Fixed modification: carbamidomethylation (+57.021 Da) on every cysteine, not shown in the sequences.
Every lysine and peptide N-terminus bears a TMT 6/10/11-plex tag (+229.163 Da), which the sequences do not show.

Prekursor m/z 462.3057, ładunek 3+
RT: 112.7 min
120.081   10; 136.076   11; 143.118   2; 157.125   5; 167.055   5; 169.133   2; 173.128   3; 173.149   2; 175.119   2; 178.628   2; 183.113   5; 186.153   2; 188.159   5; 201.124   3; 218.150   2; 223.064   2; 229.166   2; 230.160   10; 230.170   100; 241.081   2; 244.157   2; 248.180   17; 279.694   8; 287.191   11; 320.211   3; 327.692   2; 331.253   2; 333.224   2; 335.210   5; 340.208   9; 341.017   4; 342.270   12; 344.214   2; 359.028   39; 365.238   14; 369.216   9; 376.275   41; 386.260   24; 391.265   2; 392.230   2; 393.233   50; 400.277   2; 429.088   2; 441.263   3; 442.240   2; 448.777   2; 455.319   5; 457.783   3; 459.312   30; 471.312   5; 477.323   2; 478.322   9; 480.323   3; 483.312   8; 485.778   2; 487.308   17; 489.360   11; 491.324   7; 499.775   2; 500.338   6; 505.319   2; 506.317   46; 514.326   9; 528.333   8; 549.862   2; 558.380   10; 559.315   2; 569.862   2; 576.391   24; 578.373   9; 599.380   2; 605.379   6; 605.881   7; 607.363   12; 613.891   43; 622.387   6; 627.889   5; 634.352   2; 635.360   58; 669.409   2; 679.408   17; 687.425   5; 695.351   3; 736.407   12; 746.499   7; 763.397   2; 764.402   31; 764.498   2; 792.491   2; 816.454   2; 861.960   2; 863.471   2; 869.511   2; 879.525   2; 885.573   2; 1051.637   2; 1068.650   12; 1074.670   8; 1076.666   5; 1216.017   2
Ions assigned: y(1) at 376.275; y(2) at 489.360; y(3) at 576.391; y(5) at 746.499; y(8) 2+ at 549.862; b(1) at 287.191; b(3) at 483.312; b(4) 2+ at 320.211; b(7) 2+ at 448.777; b(8) 2+ at 505.319; y(3)-H2O at 558.380; y(3)-H2O 2+ at 279.694; y(5)-NH3 2+ at 365.238; y(6)-NH3 at 885.573; b(4)-NH3 at 622.387; b(5)-NH3 at 679.408; b(5)-NH3 2+ at 340.208; b(6)-NH3 at 792.491; b(7)-NH3 at 879.525; a(3) at 455.319; whole tag at 230.170
Possible sequences: {"GPVRGISIK": "confident"}
Modified residues: only the fixed ones
Calculated mass: 1383.8968 Da
Error: -1.1 ppm
Explained intensity: 30%
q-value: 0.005
Source protein: Small ribosomal subunit protein eS17 (RPS17, P08708)
Protein's organism: Homo sapiens
Observed mass: 1383.895 Da

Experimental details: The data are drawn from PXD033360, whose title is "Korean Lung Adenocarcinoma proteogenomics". Sample organism: Homo sapiens. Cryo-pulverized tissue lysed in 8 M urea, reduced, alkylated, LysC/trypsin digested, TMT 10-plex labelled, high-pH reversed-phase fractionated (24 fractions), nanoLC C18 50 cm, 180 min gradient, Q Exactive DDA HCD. Sample conditions: material: lung tissue; clinical group: never-smoker lung adenocarcinoma without EGFR or ALK alteration; extract: tryptic peptides, high-pH reversed-phase fraction, global proteome; fraction: 22. Proteolysis: trypsin. The measurements used Q Exactive as the mass spectrometer and HCD for fragmentation.